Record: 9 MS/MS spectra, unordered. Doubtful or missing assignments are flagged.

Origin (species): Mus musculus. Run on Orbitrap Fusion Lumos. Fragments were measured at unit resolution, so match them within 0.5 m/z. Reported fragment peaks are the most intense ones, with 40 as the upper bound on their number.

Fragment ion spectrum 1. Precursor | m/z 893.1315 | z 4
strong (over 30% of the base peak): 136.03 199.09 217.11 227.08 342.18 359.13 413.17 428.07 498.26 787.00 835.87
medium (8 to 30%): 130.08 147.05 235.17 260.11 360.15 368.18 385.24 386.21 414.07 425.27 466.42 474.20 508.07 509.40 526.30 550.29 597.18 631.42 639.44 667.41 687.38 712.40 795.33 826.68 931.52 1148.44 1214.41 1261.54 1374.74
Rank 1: unassigned

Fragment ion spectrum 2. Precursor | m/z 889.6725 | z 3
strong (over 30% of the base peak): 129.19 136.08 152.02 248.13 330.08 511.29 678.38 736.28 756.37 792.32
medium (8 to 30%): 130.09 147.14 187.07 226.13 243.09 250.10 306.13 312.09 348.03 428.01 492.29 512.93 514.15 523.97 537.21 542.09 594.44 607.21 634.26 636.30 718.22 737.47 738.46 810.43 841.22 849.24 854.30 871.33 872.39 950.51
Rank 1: no confident match

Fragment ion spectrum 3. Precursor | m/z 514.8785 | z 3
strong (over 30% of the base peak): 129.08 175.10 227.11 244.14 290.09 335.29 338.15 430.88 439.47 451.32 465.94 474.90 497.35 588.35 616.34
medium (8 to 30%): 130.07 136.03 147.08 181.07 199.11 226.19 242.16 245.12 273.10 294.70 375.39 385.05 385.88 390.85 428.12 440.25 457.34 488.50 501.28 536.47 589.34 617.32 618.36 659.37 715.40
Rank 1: EDEAST[Phospho]DVDEKPK
Confidence: uncertain
Competing matches: EDEAS[Phospho]TDVDEKPK (outside chance)
The doubt is over which residue is modified.
Taxon: Mus musculus
Fragment ions (top candidate):
y1: 147.08
y2: 244.14
y4: 501.28
y5: 616.34
y6: 715.40
y8^3: 338.15
y1-H2O: 129.08
y2-H2O: 226.19
y8-H3PO4^2: 457.34
y10-H3PO4^2: 536.47
y2-NH3 or b2-H2O: 227.11
y5+i: 617.32

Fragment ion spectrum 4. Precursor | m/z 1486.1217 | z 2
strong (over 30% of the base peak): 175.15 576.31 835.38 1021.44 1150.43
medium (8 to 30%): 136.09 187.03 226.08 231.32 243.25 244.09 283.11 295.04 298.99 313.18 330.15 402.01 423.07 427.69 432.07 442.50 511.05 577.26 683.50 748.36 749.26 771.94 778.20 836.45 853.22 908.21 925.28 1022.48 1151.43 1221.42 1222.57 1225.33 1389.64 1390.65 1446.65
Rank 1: no peptide assigned

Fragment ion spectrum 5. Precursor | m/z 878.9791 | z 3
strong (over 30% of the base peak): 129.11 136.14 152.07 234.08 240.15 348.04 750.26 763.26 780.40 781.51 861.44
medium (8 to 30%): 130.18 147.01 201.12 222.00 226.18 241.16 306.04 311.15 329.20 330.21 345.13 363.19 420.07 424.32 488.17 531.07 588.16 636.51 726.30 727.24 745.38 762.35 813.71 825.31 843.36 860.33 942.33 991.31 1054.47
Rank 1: no reliable match

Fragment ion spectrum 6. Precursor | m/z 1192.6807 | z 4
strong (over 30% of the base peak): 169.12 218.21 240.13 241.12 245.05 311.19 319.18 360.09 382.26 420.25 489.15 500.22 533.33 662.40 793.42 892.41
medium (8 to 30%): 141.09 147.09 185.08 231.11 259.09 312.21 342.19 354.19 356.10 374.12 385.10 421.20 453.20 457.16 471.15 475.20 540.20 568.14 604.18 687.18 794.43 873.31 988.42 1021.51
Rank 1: no confident match

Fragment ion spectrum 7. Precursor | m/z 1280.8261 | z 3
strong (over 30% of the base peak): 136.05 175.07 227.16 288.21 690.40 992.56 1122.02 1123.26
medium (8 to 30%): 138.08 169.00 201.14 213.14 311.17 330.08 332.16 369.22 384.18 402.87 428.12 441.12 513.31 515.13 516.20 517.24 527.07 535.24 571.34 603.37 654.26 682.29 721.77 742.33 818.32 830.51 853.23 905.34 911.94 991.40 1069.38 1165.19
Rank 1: not identified

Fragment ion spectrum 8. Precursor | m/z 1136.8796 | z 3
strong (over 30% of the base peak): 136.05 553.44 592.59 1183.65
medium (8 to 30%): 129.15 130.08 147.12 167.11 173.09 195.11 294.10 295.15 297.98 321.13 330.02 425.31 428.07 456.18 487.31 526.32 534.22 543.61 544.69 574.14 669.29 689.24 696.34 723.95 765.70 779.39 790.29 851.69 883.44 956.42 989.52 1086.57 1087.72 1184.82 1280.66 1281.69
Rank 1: no peptide assigned

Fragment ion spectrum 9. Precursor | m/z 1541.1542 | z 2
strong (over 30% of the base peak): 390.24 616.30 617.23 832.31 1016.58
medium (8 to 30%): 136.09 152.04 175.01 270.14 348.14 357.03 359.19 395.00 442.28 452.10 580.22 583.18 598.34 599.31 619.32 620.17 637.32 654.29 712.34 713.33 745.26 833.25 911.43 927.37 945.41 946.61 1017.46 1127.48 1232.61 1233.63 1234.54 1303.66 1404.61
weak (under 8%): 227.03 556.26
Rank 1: no peptide assigned